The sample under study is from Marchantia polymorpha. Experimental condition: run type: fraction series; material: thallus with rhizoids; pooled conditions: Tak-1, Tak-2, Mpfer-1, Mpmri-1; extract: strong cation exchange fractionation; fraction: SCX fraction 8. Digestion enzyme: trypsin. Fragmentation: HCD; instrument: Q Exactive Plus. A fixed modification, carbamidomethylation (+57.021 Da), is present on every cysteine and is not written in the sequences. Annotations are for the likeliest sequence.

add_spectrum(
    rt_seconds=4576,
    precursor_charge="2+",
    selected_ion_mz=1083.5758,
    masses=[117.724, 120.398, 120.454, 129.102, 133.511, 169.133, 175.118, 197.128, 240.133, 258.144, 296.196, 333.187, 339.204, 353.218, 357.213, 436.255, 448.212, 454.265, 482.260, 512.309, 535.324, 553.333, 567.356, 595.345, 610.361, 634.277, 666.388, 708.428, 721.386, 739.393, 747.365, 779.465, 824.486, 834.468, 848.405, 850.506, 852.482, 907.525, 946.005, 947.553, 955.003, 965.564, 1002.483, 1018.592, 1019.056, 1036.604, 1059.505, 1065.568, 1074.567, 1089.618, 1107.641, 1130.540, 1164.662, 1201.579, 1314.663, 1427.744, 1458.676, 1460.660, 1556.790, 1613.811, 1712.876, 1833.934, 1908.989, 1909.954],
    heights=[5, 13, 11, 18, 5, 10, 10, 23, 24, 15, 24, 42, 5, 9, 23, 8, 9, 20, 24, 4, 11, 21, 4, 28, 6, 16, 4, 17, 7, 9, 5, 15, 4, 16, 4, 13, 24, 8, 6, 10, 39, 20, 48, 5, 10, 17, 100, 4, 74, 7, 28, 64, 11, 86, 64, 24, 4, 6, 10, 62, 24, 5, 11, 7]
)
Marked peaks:
175.118,y1 +R
333.187,y3 +GT
448.212,y4 +D
634.277,y6 +GE
747.365,y7 +I
848.405,y8 +T
1002.483,y10 +PG
1059.505,y11 +G
1130.540,y12 +A
1201.579,y13 +A
1314.663,y14 +I
1427.744,y15 +I
1556.790,y16 +E
1613.811,y17 +G
1712.876,y18 +V
1908.989,y20 +PV
955.003,y20 2+
1019.056,y21 2+ +K
258.144,b2 +EK
454.265,b4 +PV
553.333,b5 +V
610.361,b6 +G
739.393,b7 +E
852.482,b8 +I
965.564,b9 +I
1036.604,b10 +A
1107.641,b11 +A
1164.662,b12 +G
240.133,b2-H2O
436.255,b4-H2O
535.324,b5-H2O
721.386,b7-H2O
834.468,b8-H2O
947.553,b9-H2O
1018.592,b10-H2O
824.486,a8
1074.567,precursor-H2O 2+
169.133,int(PV-CO)
197.128,int(PV)
296.196,int(PVV)
353.218,int(PVVG)
482.260,int(PVVGE)
595.345,int(PVVGEI)
Leading candidate: EKPVVGEIIAAGPGTIGEDGTR, almost certain
Formula: C93H156N26O33
Calculated mass: 2165.1328 Da
Precursor error: +2.0 ppm
Share of listed intensity explained: 85%
Cleavages seen: 17 of 21
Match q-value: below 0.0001
Neutral mass: 2165.137 Da